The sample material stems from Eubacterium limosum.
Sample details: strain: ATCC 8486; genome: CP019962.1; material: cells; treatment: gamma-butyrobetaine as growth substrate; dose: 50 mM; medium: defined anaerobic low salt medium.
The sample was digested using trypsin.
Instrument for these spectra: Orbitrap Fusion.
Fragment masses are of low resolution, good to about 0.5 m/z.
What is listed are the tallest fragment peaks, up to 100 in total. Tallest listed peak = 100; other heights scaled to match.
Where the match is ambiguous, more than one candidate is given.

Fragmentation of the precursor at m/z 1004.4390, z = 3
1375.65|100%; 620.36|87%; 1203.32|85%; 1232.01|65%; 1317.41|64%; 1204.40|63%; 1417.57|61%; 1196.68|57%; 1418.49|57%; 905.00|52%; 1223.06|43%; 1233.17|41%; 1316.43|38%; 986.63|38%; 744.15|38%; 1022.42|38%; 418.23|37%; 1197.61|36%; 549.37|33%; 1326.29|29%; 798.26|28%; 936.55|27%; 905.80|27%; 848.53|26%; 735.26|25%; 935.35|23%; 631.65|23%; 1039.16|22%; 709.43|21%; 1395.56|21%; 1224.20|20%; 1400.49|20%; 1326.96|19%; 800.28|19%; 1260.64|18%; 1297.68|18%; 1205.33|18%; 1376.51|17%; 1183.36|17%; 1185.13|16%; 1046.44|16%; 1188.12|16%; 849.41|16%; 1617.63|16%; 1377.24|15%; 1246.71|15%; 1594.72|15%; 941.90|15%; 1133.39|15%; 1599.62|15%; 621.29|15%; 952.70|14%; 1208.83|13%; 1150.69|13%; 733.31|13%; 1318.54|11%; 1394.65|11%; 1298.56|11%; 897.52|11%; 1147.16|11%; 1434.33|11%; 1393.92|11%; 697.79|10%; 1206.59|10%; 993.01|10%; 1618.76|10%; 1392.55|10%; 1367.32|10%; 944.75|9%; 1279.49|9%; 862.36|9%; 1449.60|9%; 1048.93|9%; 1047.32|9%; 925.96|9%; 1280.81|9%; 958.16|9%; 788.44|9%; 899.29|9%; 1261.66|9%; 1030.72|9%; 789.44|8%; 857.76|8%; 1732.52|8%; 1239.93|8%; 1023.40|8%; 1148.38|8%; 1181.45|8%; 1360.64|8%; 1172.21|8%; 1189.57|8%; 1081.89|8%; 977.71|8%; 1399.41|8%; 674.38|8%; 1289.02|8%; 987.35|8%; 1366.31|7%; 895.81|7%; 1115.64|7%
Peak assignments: 418.23 y4, 549.37 y5, 620.36 y6, 733.31 y7, 935.35 y9, 1022.42 y10, 1150.69 y11, 1279.49 y12, 1394.65 y13, 697.79 y13^2, 1594.72 y15, 798.26 y15^2, 905.00 y17^2, 1185.13 y22^2, 1203.32 b10, 1316.43 b11, 1417.57 b12, 1617.63 b14, 1732.52 b15, 1039.16 b18^2, 1196.68 b21^2, 1232.01 b22^2, 1297.68 b23^2, 1326.29 b24^2, 1375.65 b25^2, 895.81 y17-H2O^2, 1399.41 b12-H2O, 986.63 b17-H2O^2, 1223.06 b22-H2O^2, 848.53 y8 or y16^2, 621.29 y6 isotope, 1023.40 y10 isotope, 1204.40 b10 isotope, 1418.49 b12 isotope, 1618.76 b14 isotope
First choice: YGFDC[+57.0215]ETC[+57.0215]AVLTSIDEQSSDIAMGVDK
Certainty: 0.99
PTMs: carbamidomethylation on C5 and carbamidomethylation on C8 | Molecular formula: C125H195N31O49S3 | Calculated monoisotopic mass: 3010.2882 Da | Mass error: +2.3 ppm | Cleavages seen: 15 of 26 | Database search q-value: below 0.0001 | Organism: Eubacterium limosum | Observed mass: 3010.295 Da